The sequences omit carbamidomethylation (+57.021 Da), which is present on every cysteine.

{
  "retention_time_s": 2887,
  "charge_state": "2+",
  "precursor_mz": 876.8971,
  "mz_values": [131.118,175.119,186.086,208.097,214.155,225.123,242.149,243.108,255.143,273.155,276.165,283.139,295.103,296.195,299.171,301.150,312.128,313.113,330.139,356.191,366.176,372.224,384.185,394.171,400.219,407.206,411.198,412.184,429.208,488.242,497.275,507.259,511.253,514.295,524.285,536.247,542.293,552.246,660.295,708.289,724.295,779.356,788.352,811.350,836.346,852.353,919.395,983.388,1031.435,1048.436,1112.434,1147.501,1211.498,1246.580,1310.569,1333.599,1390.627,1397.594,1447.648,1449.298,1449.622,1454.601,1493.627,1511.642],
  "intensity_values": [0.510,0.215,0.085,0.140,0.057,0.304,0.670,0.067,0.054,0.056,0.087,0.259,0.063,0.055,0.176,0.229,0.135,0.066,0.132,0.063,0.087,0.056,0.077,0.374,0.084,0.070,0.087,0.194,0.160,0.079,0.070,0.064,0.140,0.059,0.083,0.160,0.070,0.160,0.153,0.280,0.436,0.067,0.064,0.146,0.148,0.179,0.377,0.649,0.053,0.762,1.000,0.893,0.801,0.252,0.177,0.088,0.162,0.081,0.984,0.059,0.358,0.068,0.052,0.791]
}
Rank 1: IQGGSVVEM[Oxidation]QGDEMTR
Chance of being right: 0.65
Next best: IQGGSVVEMQGDEM[Oxidation]TR 0.35
Protein match: Isocitrate dehydrogenase [NADP] cytoplasmic (Idh1, O88844)
Protein positions: 5-20
Species: Mus musculus
Measured neutral mass: 1751.780 Da
Marked peaks, taking the likeliest candidate: 1112.434 y9, 1447.648 y14-64, 1147.501 y10-64, 1211.498 y10, 1511.642 y14, 1048.436 y9-64, 242.149 b2, 983.388 y8, 919.395 y8-64, 225.123 b2-17, 708.289 y6, 301.150 internal-GGSV, 175.119 y1, 1310.569 y11, 299.171 b3, 1390.627 y13-64, 536.247 y4, 836.346 y7, 811.350 y15-18^2, 330.139 internal-QGGS, 1333.599 y12-64, 276.165 y2, 186.086 internal-QG, 524.285 b6-18, 1397.594 y12, 542.293 b6, 407.206 y3, 243.108 internal-QGG, 356.191 b4, 514.295 a6, 214.155 a2, 1493.627 y14-18

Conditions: organism=Mus musculus. Whole brain lysed in RIPA, reduced, alkylated, chloroform/methanol precipitated, LysC/trypsin digested, C18 desalted; nanoLC (nanoACQUITY C18, 180 min gradient) on Q Exactive Plus, data-dependent top-20 HCD, label-free quantification. Recorded for this sample: material: whole brain; genotype: microglia-specific Grb2 knockout (Cx3cr1-Cre Grb2 fl/fl); health: hydrocephalus. The proteins were cleaved with trypsin. Spectra from Q Exactive Plus, fragmentation method HCD.